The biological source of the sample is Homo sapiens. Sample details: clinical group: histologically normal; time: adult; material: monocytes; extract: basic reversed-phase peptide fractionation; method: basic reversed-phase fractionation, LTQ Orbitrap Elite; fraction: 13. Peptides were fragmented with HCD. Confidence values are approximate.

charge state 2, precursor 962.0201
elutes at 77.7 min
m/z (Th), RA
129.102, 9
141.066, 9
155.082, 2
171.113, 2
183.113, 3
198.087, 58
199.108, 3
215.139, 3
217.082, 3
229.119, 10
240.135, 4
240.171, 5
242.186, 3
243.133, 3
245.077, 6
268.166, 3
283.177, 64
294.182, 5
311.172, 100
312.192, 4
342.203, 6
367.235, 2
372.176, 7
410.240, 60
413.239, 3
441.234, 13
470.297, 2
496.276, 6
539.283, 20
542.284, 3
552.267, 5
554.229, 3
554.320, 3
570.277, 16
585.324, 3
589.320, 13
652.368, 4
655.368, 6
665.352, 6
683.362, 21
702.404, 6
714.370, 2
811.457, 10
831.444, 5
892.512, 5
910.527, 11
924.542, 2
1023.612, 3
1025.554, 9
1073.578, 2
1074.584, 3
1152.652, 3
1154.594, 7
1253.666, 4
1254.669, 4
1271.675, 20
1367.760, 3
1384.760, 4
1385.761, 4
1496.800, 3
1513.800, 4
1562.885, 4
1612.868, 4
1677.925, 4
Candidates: {"(carb)-PGIVELPTLEELKVDEV": 0.99}
PTMs: carbamylation on the N-terminus
Mass error: +0.4 ppm
Cleavages seen: 10 of 16
Source protein: NADH dehydrogenase [ubiquinone] 1 alpha subcomplex subunit 8 (NDUFA8, P51970)
Organism: Homo sapiens
Precursor neutral mass: 1922.026 Da
Annotation:
141.066	b1
171.113	internal GI
198.087	b2
199.108	internal PT
215.139	internal TL
217.082	internal DE-CO
229.119	y2-H2O
242.186	internal LK
243.133	internal EL
245.077	internal DE
283.177	a3
294.182	internal LPT-H2O
311.172	b3
312.192	internal LPT
342.203	internal IVE
372.176	internal LEE
410.240	b4
441.234	internal ELPT
470.297	internal ELKV
539.283	b5
570.277	internal PTLEE
589.320	y5
652.368	b6
683.362	internal PTLEEL
702.404	y6
831.444	y7
1073.578	y9
1074.584	b10-H2O
1253.666	y11-H2O
1254.669	y11-H2O iso1
1271.675	y11
1384.760	y12
1385.761	y12 iso1
1513.800	y13
1612.868	y14